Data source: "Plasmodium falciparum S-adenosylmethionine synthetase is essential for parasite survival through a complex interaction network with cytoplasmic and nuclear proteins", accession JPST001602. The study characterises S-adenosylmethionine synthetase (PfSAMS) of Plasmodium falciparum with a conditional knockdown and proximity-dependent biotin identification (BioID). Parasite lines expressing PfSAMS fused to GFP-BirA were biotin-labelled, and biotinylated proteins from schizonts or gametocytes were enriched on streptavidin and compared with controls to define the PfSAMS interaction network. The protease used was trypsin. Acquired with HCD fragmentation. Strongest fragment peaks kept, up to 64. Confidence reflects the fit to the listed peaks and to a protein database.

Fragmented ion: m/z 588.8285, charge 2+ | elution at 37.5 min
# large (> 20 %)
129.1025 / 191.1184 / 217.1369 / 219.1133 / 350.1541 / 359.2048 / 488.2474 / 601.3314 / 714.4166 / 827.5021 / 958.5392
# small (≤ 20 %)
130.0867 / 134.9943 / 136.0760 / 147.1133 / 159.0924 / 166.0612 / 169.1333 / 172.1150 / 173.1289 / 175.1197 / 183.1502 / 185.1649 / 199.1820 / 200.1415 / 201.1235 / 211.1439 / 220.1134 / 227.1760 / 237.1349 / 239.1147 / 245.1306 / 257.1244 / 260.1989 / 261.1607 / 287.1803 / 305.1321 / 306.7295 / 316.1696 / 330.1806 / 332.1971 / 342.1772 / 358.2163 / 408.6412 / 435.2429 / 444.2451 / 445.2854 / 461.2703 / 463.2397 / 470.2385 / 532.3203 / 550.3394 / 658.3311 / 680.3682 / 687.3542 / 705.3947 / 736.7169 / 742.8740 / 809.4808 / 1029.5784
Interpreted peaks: {"175.1197": "y1", "359.2048": "y3", "488.2474": "y4", "601.3314": "y5", "714.4166": "y6", "827.5021": "y7", "958.5392": "y8", "1029.5784": "y9", "219.1133": "b2", "350.1541": "b3", "463.2397": "b4", "342.1772": "y3-NH3", "470.2385": "y4-H2O", "191.1184": "a2", "435.2429": "a4", "199.1820": "internal LL-CO", "217.1369": "internal ML-CO", "227.1760": "internal LL", "245.1306": "internal ML", "316.1696": "internal AML", "358.2163": "internal MLL"}
Peptide matches: {"FAMLLLEPSR": 0.99}
PTMs: none
Monoisotopic mass: 1175.6373 Da
Bonds covered: 8 of 9
Precursor neutral mass: 1175.642 Da
Residues whose order the peaks leave open: P8-S9